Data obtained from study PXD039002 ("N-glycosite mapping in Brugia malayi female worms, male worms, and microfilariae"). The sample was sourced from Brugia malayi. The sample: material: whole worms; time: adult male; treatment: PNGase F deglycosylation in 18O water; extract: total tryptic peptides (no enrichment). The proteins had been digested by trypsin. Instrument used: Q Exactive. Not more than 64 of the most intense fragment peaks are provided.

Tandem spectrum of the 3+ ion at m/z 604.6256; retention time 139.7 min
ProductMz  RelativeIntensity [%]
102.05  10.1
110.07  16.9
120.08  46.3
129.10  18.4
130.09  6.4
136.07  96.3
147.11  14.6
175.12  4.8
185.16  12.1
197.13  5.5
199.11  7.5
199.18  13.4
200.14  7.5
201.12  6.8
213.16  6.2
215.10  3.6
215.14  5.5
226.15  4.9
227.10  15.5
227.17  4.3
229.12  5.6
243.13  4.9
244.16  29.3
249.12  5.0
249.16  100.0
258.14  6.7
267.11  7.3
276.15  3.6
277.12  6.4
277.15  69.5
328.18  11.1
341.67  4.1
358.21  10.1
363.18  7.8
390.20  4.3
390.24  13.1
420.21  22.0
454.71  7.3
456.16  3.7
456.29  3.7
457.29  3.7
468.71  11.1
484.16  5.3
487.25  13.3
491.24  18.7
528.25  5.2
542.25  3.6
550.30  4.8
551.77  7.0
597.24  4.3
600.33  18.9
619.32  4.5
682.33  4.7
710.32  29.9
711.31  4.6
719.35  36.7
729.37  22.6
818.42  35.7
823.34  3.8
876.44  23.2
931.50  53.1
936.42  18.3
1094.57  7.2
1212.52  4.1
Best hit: LIEHGC[Carbamidomethyl]PEFEIENPK
Est. probability: 0.99
PTMs: carbamidomethylation on C6; Bond coverage: 10 of 14; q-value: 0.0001; Protein match: Integrin beta (bma-pat-3, A0A0K0JT35); Position in protein: 90-104; Taxon: Brugia malayi; Stretches of unproven order: E3-G5, P7-E8
Matched peaks:
immonium E: 102.05
immonium H: 110.07
immonium F: 120.08
y(1)-H2O: 129.10
y(1)-NH3: 130.09
y(1): 147.11
a(2): 199.18
y(2)-H2O: 226.15
b(2): 227.17
y(2): 244.16
y(3): 358.21
b(8)^2: 468.71
EHGC[Carbamidomethyl] internal: 484.16
y(4): 487.25
b(9)^2: 542.25
b(5): 550.30
y(9)^2: 551.77
y(5): 600.33
a(6): 682.33
b(6): 710.32
y(6): 729.37
y(7): 876.44
b(8): 936.42
b(10): 1212.52